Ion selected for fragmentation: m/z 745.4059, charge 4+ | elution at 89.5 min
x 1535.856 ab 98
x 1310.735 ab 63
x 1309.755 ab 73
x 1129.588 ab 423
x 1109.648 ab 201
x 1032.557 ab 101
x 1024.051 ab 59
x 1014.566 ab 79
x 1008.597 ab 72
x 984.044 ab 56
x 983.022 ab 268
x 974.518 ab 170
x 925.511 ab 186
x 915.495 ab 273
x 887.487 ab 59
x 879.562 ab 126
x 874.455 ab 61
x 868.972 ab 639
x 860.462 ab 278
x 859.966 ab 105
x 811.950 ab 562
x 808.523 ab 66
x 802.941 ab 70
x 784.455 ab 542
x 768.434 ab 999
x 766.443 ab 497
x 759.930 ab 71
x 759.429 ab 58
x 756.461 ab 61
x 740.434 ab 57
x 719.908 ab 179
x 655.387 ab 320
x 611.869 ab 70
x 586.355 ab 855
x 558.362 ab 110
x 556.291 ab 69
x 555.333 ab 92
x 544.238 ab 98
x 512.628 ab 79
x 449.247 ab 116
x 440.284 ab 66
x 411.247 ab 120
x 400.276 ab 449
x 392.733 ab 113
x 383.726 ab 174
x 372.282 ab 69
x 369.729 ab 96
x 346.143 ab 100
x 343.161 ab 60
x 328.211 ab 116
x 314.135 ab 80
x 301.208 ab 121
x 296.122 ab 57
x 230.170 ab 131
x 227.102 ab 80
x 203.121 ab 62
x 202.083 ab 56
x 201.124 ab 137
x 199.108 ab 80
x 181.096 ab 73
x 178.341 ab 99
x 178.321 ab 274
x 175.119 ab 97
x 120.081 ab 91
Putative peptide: (+229.16)-AVWPTMVDINSPESLTEAYK(+229.16)LR
Reliability: very high, 99%
Modifications: a TMT 6/10/11-plex tag on the N-terminus and a TMT 6/10/11-plex tag on K20
Cleavages seen: 18 of 21
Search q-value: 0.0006
Species: Homo sapiens
Precursor neutral mass: 2977.594 Da
Peaks accounted for: 175.119 -> y1; 181.096 -> int(PT-H2O); 199.108 -> int(PT); 201.124 -> int(SL); 202.083 -> int(NS); 227.102 -> int(PE); 230.170 -> cleaved tag; 296.122 -> int(SPE-H2O); 301.208 -> b1; 314.135 -> int(SPE); 343.161 -> int(DIN); 346.143 -> int(MVD); 372.282 -> a2; 400.276 -> b2; 440.284 -> y5(2+); 512.628 -> y11(3+); 555.333 -> y7(2+); 558.362 -> a3; 586.355 -> b3; 611.869 -> y8(2+); 655.387 -> y9(2+); 719.908 -> y10(2+); 756.461 -> a5; 759.429 -> y11-H2O(2+); 759.930 -> y11-NH3(2+); 766.443 -> b5-H2O; 768.434 -> y11(2+); 784.455 -> b5; 802.941 -> y12-H2O(2+); 808.523 -> y4; 811.950 -> y12(2+); 859.966 -> y13-H2O(2+); 868.972 -> y13(2+); 879.562 -> y5; 915.495 -> b6; 925.511 -> y14(2+); 974.518 -> y15-NH3(2+); 983.022 -> y15(2+); 1008.597 -> y6; 1014.566 -> b7; 1024.051 -> y16-NH3(2+); 1032.557 -> y16(2+); 1109.648 -> y7; 1129.588 -> b8; 1309.755 -> y9; 1535.856 -> y11

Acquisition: The sample comes from Homo sapiens. Proteins were subjected to digestion with trypsin. Instrument: Orbitrap Fusion Lumos, HCD.